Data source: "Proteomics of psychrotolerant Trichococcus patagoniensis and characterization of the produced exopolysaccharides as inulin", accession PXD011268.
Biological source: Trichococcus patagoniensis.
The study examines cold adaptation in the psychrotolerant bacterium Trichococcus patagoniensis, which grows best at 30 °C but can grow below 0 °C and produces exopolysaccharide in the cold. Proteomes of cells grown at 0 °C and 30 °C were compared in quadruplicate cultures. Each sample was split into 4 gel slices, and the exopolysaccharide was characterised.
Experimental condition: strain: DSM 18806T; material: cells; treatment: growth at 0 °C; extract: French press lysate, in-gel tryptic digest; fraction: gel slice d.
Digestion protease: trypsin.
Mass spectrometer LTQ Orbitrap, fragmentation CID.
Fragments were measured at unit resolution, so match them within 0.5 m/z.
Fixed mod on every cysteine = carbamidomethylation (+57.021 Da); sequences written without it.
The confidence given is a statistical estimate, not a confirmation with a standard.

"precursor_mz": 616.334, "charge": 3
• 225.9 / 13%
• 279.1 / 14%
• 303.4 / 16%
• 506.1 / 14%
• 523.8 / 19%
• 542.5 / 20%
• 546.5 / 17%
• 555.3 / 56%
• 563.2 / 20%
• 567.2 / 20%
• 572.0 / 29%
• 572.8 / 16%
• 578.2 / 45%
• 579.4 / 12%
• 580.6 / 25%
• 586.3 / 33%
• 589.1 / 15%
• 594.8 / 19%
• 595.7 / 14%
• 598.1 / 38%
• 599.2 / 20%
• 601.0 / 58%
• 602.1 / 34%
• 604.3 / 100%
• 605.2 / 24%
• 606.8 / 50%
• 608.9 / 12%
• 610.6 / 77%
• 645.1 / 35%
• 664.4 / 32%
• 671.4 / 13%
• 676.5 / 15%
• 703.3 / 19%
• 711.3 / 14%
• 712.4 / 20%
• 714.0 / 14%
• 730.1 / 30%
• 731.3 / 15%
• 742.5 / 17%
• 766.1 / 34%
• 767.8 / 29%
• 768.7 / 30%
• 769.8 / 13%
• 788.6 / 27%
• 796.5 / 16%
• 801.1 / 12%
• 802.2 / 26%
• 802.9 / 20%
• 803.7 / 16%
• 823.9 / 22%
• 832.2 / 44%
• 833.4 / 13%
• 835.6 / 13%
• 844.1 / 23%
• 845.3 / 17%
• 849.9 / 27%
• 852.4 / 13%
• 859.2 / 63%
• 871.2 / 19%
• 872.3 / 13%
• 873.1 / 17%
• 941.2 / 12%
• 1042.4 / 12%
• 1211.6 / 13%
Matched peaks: 676.5 y7 | 523.8 y11^2 | 703.3 y14^2 | 767.8 y15^2 | 832.2 y16^2 | 586.3 b11^2 | 555.3 b5 or y16^3 | 610.6 prec-18^3
Leading candidate: LAKEIMDAANNSGASVKK
Posterior probability: 90%
Elemental formula: C77H135N23O27S
Bond coverage: 5 of 17
Protein's organism: Trichococcus patagoniensis
Neutral mass: 1845.980 Da